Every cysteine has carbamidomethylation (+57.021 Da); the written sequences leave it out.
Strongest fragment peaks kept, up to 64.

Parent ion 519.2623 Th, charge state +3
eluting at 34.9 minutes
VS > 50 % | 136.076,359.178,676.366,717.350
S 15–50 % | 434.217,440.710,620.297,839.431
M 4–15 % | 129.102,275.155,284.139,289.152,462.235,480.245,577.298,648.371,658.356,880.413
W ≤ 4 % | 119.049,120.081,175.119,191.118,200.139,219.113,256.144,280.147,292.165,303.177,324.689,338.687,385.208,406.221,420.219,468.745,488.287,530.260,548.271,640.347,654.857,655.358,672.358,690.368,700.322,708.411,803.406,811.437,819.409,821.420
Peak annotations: immonium Y = 136.08 | y1 = 175.12 | int. PW-CO = 256.14 | b5-H2O^2 = 280.15 | int. PW = 284.14 | b5^2 = 289.15 | b2 = 292.17 | y2 = 303.18 | b6^2 = 338.69 | y5^2 = 359.18 | int. TSPV = 385.21 | b7^2 = 420.22 | y3 = 434.22 | y6^2 = 440.71 | b4-H2O = 462.24 | b8^2 = 468.75 | b4 = 480.25 | y8-NH3^2 = 530.26 | b5 = 577.30 | y4 = 620.30 | a6 = 648.37 | b6-H2O = 658.36 | b6 = 676.37 | y5-NH3 = 700.32 | y5 = 717.35 | a7 = 811.44 | b7-H2O = 821.42 | b7 = 839.43 | y6 = 880.41
Peptide: KYTSPVYPWMQR
Estimated confidence: 99%
PTMs: none
Elemental formula: C73H106N18O18S
Precursor error: -0.2 ppm
Share of listed intensity explained: 93%
Backbone bonds with an ion: 9 of 11

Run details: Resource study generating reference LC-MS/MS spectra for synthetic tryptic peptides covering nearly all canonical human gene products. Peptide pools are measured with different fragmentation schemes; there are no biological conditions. Sample conditions: run type: standard. Fragmentation type: HCD. Source: synthetic peptides.